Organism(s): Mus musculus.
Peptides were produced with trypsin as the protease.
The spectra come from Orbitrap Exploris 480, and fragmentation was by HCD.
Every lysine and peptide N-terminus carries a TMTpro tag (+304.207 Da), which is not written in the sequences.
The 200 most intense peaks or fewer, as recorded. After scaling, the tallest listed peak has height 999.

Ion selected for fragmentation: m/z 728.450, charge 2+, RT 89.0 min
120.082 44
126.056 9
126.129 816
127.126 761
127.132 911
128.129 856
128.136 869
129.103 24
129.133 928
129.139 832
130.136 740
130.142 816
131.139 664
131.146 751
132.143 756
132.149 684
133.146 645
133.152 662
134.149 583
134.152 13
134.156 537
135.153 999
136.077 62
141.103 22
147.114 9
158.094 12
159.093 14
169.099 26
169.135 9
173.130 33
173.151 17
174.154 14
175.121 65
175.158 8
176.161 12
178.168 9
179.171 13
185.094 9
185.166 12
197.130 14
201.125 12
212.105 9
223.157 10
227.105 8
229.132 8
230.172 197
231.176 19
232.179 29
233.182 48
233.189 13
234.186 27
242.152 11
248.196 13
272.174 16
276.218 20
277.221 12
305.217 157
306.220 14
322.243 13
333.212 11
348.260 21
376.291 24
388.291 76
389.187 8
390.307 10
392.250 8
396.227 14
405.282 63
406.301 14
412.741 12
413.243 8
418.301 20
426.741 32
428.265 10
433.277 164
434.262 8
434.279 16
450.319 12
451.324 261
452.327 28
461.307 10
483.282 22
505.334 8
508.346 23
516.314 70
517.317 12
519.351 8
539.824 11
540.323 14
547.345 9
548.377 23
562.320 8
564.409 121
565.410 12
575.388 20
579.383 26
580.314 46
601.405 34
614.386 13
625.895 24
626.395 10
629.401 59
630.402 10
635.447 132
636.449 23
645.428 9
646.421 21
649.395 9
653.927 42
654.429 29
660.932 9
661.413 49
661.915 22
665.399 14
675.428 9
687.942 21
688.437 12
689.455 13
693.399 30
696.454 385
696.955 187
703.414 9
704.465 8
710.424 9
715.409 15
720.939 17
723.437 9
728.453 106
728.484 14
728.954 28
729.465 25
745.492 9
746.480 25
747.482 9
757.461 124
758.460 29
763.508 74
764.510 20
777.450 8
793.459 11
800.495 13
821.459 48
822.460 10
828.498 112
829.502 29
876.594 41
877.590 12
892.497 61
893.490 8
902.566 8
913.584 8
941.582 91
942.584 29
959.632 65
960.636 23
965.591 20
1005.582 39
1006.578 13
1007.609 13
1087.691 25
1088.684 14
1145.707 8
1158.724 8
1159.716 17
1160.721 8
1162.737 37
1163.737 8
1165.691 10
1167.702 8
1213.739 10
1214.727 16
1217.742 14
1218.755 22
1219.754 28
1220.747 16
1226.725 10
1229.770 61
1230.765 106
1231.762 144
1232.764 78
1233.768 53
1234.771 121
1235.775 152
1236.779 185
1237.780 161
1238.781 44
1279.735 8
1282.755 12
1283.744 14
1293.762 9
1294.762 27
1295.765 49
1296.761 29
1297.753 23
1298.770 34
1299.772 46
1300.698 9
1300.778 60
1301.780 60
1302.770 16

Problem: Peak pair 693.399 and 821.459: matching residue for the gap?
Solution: gap=128.060; residue=glutamine (Q); residue mass=128.059

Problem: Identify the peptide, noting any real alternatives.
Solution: QM(ox)LQALK
Reliability: near certain, 99%

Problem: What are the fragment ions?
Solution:
  126.129 tag reporter
  127.126 tag reporter
  127.132 tag reporter
  128.129 tag reporter
  128.136 tag reporter
  129.133 tag reporter
  129.139 tag reporter
  130.136 tag reporter
  130.142 tag reporter
  131.139 tag reporter
  131.146 tag reporter
  132.143 tag reporter
  132.149 tag reporter
  133.146 tag reporter
  133.152 tag reporter
  134.149 tag reporter
  134.152 tag reporter
  134.156 tag reporter
  135.153 tag reporter
  305.217 intact tag
  306.220 intact tag isotope
  389.187 int(M(ox)LQ)
  405.282 a1
  433.277 b1
  434.279 b1 isotope
  451.324 y1
  452.327 y1 isotope
  516.314 b2-CH4SO
  517.317 b2-CH4SO isotope
  564.409 y2
  565.410 y2 isotope
  580.314 b2
  629.401 b3-CH4SO
  630.402 b3-CH4SO isotope
  635.447 y3
  636.449 y3 isotope
  665.399 a3
  693.399 b3
  696.454 precursor-CH4SO++
  696.955 precursor-CH4SO++ isotope
  728.453 precursor++
  728.954 precursor++ isotope
  745.492 y4-H2O
  746.480 y4-NH3
  747.482 y4-NH3 isotope
  757.461 b4-CH4SO
  758.460 b4-CH4SO isotope
  763.508 y4
  764.510 y4 isotope
  793.459 a4
  821.459 b4
  822.460 b4 isotope
  828.498 b5-CH4SO
  829.502 b5-CH4SO isotope
  876.594 y5
  877.590 y5 isotope
  892.497 b5
  941.582 b6-CH4SO
  942.584 b6-CH4SO isotope
  959.632 y6-CH4SO
  960.636 y6-CH4SO isotope
  1005.582 b6
  1006.578 b6 isotope

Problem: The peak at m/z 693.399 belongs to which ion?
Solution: The annotation at m/z 693.399 is b3, which stands for the first 3 residues (QML), charge 1+.

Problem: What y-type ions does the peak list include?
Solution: y1, y2, y3, y4 and y5.

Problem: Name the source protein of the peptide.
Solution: Fibronectin type III and SPRY domain-containing protein 1 (Fsd1, Q7TPM6), residues 154 to 160.

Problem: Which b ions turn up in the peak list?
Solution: b1, b2, b3, b4, b5 and b6.